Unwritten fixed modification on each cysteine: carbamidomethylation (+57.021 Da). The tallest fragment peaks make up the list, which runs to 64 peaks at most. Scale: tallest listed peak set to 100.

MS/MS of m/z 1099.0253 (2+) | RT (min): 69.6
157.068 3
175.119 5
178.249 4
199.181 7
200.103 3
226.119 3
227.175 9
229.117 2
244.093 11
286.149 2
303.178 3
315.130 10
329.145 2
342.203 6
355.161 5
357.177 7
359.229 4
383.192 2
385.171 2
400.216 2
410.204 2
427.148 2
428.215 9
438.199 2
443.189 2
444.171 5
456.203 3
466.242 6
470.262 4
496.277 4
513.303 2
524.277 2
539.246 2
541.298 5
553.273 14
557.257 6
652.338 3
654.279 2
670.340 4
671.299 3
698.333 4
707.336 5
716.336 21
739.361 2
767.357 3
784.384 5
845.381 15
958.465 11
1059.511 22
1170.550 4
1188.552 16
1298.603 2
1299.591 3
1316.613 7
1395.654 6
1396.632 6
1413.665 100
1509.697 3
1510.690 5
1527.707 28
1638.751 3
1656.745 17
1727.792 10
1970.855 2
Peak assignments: 175.119 y_1, 303.178 y_2, 466.242 y_3, 553.273 y_4, 716.336 y_5, 845.381 y_6, 958.465 y_7, 1059.511 y_8, 1188.552 y_9, 1316.613 y_10, 1413.665 y_11, 707.336 y_11++, 1527.707 y_12, 1656.745 y_13, 1727.792 y_14, 227.175 b_2, 342.203 b_3, 470.262 b_4, 541.298 b_5, 670.340 b_6, 784.384 b_7, 286.149 y_2-NH3, 1170.550 y_9-H2O, 1298.603 y_10-H2O, 1299.591 y_10-NH3, 1395.654 y_11-H2O, 1396.632 y_11-NH3, 1509.697 y_12-H2O, 1510.690 y_12-NH3, 1638.751 y_13-H2O, 524.277 b_5-NH3, 767.357 b_7-NH3, 199.181 a_2, 513.303 a_5, 200.103 QA internal, 226.119 PQ internal, 229.117 LD internal, 244.093 DQ internal, 315.130 DQA internal, 329.145 QAE internal, 355.161 PQE internal, 357.177 LDQ internal, 428.215 LDQA internal, 443.189 QAEN internal, 444.171 DQAE internal, 698.333 PQETLE internal
Ranked matches:
1. ILDQAENPQETLEYSYQR	0.99
PTMs: none
Formula: C95H145N25O35
Mass error: +1.2 ppm
Bonds covered: 16 of 17
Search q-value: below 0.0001
Measured neutral mass: 2196.036 Da

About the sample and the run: The sample originates from Moorella thermoacetica ATCC 39073. Conditions of this sample: strain: ATCC 39073. Peptides were generated by digestion with trypsin. Spectra from Orbitrap Fusion Lumos, fragmentation method HCD.